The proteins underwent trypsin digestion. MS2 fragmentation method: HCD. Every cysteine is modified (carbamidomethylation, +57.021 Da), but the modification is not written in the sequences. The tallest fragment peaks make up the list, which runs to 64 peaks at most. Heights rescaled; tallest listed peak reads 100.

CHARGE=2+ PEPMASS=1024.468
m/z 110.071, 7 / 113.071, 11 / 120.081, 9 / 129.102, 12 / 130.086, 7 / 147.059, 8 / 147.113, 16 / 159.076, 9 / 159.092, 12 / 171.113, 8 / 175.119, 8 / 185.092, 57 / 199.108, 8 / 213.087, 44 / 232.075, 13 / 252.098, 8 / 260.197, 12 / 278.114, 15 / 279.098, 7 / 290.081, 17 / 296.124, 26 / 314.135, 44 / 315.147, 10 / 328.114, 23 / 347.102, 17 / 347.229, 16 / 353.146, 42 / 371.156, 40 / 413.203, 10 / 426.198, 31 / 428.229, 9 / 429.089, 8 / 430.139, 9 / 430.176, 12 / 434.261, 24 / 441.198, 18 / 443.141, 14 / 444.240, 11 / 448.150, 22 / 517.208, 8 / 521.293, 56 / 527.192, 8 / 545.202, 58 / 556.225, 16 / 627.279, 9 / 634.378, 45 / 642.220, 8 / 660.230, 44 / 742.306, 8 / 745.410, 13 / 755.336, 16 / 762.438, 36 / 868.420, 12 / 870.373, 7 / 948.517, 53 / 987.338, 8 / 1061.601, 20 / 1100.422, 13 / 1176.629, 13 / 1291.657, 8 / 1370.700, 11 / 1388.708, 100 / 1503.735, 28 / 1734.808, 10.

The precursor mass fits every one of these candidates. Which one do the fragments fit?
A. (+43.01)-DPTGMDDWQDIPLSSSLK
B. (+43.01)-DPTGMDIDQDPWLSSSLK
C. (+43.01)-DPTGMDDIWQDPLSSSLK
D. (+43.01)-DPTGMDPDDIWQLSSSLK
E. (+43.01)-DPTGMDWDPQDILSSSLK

D
Matched b and y ions per candidate: 10 for A, 10 for B, 10 for C, 17 for D and 10 for E.

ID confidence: near certain, 99%
Peak assignments: 129.102 y1-H2O | 130.086 y1-NH3 | 147.113 y1 | 159.076 int TG | 159.092 imm W | 171.113 int PT-CO | 185.092 int DP-CO | 199.108 int PT | 213.087 int DP | 260.197 y2 | 315.147 int WQ | 328.114 int DPD | 347.229 y3 | 428.229 int IWQ | 434.261 y4 | 441.198 int PDDI | 443.141 int DPDD | 517.208 a5 | 521.293 y5 | 527.192 b5-H2O | 545.202 b5 | 627.279 int PDDIW | 634.378 y6 | 642.220 b6-H2O | 660.230 b6 | 745.410 y7-NH3 | 755.336 int PDDIWQ | 762.438 y7 | 948.517 y8 | 987.338 b9 | 1061.601 y9 | 1100.422 b10 | 1176.629 y10 | 1291.657 y11 | 1370.700 y12-H2O | 1388.708 y12 | 1503.735 y13